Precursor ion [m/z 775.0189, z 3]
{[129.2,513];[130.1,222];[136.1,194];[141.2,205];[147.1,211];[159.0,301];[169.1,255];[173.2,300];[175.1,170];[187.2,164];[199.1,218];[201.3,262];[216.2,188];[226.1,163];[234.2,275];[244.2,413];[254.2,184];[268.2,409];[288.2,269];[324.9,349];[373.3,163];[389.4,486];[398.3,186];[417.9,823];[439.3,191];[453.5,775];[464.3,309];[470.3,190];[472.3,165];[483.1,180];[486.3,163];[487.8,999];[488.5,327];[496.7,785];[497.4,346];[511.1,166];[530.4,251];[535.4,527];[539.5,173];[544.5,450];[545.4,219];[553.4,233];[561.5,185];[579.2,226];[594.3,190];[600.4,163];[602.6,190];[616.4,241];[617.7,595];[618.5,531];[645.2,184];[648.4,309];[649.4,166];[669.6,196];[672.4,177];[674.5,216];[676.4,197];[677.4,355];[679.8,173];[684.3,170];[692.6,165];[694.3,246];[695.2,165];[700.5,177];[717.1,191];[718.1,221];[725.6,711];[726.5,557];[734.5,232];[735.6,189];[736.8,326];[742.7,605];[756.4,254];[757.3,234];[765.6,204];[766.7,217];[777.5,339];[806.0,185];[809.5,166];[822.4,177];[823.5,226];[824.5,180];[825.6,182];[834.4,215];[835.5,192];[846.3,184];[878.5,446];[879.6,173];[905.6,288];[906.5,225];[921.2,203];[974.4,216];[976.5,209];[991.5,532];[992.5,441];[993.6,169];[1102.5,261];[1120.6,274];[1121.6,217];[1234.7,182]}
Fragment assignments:
a1 or y1-H2O	129.2
y1	147.1
y2-H2O	216.2
y2	234.2
b4 2+ or b2-NH3	268.2
b5 2+	324.9
b6 2+	389.4
b3	398.3
b7 2+	417.9
b8 2+	453.5
y4	464.3
b4	535.4
b10 2+	553.4
y5	579.2
b11 2+	617.7
b5	648.4
b5 isotope	649.4
b12 2+	674.5
y6	694.3
precursor-H3PO4 3+	742.7
b14-H3PO4 2+	766.7
b6	777.5
y7	809.5
b7	834.4
y8-H3PO4	878.5
y8-H3PO4 isotope	879.6
b8	905.6
y8	976.5
y9-H3PO4	991.5
b11	1234.7
Proposed sequence: RQLHLEGASLELS(ph)DDDTESK
Reliability: 95%
Modifications: phosphorylation on S13
Matched intensity: 37%
Protein: Myosin-10 (MYH10, P35580)
Protein's organism: Homo sapiens

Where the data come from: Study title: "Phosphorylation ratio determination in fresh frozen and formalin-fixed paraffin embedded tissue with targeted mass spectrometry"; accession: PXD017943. This sample is of Homo sapiens origin. Sample details: material: fresh frozen brain tissue; clinical group: normal brain. Acquisition instrument: Orbitrap Fusion Lumos. Fragments were measured at unit resolution, so match them within 0.5 m/z.